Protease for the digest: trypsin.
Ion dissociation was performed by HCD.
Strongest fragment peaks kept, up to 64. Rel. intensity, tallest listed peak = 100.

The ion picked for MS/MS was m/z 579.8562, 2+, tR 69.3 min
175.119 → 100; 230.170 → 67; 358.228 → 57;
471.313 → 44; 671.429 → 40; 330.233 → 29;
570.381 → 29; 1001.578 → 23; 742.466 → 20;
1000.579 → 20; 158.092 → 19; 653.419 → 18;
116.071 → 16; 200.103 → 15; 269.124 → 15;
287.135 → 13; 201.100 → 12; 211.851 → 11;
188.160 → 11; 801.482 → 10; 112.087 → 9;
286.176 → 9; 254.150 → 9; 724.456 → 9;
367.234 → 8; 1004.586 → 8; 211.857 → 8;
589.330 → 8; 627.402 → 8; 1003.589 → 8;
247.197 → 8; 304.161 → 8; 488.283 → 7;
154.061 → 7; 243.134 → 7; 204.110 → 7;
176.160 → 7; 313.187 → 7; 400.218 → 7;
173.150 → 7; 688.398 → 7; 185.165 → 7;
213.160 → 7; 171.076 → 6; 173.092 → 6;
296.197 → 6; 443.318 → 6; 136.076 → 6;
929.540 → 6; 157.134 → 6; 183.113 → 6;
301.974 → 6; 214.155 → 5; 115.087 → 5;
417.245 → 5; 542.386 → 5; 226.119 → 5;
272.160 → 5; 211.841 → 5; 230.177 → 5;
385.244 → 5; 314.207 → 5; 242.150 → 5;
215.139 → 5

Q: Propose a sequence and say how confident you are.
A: {"[TMT6plex]-QLVTAIER": 0.99}

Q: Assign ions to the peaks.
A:
m/z 112.09: Imm-R-NH3
m/z 158.09: y1-NH3
m/z 173.09: int(TA)
m/z 175.12: y1
m/z 185.17: int(LV-CO)
m/z 213.16: int(LV)
m/z 215.14: int(IE-CO)
m/z 230.17: tag ion
m/z 243.13: int(IE)
m/z 254.15: int(VTA-H2O)
m/z 272.16: int(VTA)
m/z 286.18: int(TAI)
m/z 287.14: y2-NH3
m/z 296.20: int(LVT-H2O)
m/z 304.16: y2
m/z 314.21: int(LVT)
m/z 330.23: a1
m/z 358.23: b1
m/z 385.24: int(LVTA)
m/z 400.22: y3-NH3
m/z 417.25: y3
m/z 443.32: a2
m/z 471.31: b2
m/z 488.28: y4
m/z 542.39: a3
m/z 570.38: b3
m/z 589.33: y5
m/z 653.42: b4-H2O
m/z 671.43: b4
m/z 688.40: y6
m/z 724.46: b5-H2O
m/z 742.47: b5
m/z 801.48: y7

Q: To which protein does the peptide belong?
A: Nipped-B protein (Nipped-B, Q7PLI2), residues 67 to 74; the same sequence is also encoded elsewhere (other genes: 1).

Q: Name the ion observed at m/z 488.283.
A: The peak at m/z 488.283 is y4: the last 4 residues (AIER), charge 1+.

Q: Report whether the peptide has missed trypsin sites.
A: Zero.

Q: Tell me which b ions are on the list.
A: b1, b2, b3, b4 and b5.